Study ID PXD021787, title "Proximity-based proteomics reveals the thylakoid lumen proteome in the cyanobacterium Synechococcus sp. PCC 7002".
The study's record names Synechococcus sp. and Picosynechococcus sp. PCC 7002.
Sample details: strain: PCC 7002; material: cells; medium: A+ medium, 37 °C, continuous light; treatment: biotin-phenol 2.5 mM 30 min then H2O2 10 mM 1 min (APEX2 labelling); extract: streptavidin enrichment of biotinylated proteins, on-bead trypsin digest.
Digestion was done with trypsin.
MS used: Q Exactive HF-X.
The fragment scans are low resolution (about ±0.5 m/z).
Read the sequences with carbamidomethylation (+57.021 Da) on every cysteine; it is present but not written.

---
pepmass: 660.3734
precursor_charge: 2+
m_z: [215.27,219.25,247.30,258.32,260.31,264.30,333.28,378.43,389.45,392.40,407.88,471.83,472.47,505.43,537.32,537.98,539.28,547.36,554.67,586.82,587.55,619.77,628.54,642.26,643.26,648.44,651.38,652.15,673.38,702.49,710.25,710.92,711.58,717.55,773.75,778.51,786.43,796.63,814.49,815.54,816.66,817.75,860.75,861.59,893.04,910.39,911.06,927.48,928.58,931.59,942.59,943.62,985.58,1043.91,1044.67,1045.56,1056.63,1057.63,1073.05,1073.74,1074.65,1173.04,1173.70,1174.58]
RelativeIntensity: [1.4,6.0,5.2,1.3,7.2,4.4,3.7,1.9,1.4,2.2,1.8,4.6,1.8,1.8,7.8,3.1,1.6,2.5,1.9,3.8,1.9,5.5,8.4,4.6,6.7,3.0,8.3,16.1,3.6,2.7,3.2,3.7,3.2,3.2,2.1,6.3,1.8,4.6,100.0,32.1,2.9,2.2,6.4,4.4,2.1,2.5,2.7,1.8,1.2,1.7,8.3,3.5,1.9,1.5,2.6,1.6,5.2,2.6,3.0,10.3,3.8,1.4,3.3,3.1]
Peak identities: 547.36 y5 | 717.55 y7 +GL | 814.49 y8 +P | 942.59 y9 +K | 1073.74 y10 +M | 247.30 b2 +FV | 773.75 b7 | 860.75 b8 +S | 931.59 b9 +A | 1044.67 b10 +L | 1173.70 b11 +E | 796.63 y8-H2O | 1056.63 y10-NH3 | 219.25 a2 | 651.38 precursor-H2O(2+) | 815.54 y8 M+1 | 861.59 b8 M+1 | 943.62 y9 M+1 | 1045.56 b10 M+1 | 1057.63 y10-NH3 M+1 | 1074.65 y10 M+1
First choice: FVMKPGLSALEK
Est. probability: 0.99
PTMs: none | Theoretical neutral mass: 1318.7319 Da | Error: +0.3 ppm | Bond coverage: 9 of 11 | Order taken from the database: F1-V2, G6-L7